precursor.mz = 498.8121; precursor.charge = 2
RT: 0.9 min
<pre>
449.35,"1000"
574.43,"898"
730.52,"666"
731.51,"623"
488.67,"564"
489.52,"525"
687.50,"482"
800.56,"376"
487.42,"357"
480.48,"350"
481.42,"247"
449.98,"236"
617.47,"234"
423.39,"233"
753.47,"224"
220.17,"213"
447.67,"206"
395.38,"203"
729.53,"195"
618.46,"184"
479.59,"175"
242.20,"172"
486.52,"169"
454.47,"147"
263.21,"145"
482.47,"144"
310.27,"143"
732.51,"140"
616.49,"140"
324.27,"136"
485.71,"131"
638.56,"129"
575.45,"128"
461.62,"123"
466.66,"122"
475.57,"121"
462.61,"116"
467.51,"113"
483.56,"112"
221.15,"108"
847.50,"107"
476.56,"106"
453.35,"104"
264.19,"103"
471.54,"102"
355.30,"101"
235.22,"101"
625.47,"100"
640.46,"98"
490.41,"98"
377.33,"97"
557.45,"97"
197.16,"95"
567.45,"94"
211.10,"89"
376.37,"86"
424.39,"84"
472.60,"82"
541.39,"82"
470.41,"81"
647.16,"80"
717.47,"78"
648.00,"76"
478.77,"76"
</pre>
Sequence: VPLISGAAIR
Probability: 99%
Monoisotopic mass: 995.6128 Da
Matched intensity: 33%
Bonds covered: 7 of 9
Observed mass: 995.610 Da
Order taken from the database: A8-R10
Fragment ions:
<pre>
449.35,"1000" = y9^2
574.43,"898" = y6
730.52,"666" = unassigned
731.51,"623" = unassigned
488.67,"564" = unassigned
489.52,"525" = unassigned
687.50,"482" = y7
800.56,"376" = y8
487.42,"357" = y5
480.48,"350" = unassigned
481.42,"247" = unassigned
449.98,"236" = unassigned
617.47,"234" = unassigned
423.39,"233" = b4
753.47,"224" = unassigned
220.17,"213" = unassigned
447.67,"206" = unassigned
395.38,"203" = a4
729.53,"195" = unassigned
618.46,"184" = unassigned
479.59,"175" = unassigned
242.20,"172" = unassigned
486.52,"169" = unassigned
454.47,"147" = unassigned
263.21,"145" = unassigned
482.47,"144" = unassigned
310.27,"143" = b3
732.51,"140" = unassigned
616.49,"140" = unassigned
324.27,"136" = unassigned
485.71,"131" = unassigned
638.56,"129" = b7
575.45,"128" = y6 M+1
461.62,"123" = unassigned
466.66,"122" = unassigned
475.57,"121" = unassigned
462.61,"116" = unassigned
467.51,"113" = unassigned
483.56,"112" = unassigned
221.15,"108" = unassigned
847.50,"107" = unassigned
476.56,"106" = unassigned
453.35,"104" = unassigned
264.19,"103" = unassigned
471.54,"102" = unassigned
355.30,"101" = unassigned
235.22,"101" = unassigned
625.47,"100" = unassigned
640.46,"98" = unassigned
490.41,"98" = unassigned
377.33,"97" = unassigned
557.45,"97" = unassigned
197.16,"95" = b2
567.45,"94" = b6
211.10,"89" = unassigned
376.37,"86" = unassigned
424.39,"84" = b4 M+1
472.60,"82" = unassigned
541.39,"82" = unassigned
470.41,"81" = unassigned
647.16,"80" = unassigned
717.47,"78" = unassigned
648.00,"76" = unassigned
478.77,"76" = unassigned
</pre>

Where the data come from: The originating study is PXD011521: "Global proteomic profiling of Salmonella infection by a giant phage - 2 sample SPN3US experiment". Digestion enzyme: trypsin. The peptides were measured on LTQ Orbitrap Velos. The fragment scans are low resolution (about ±0.5 m/z).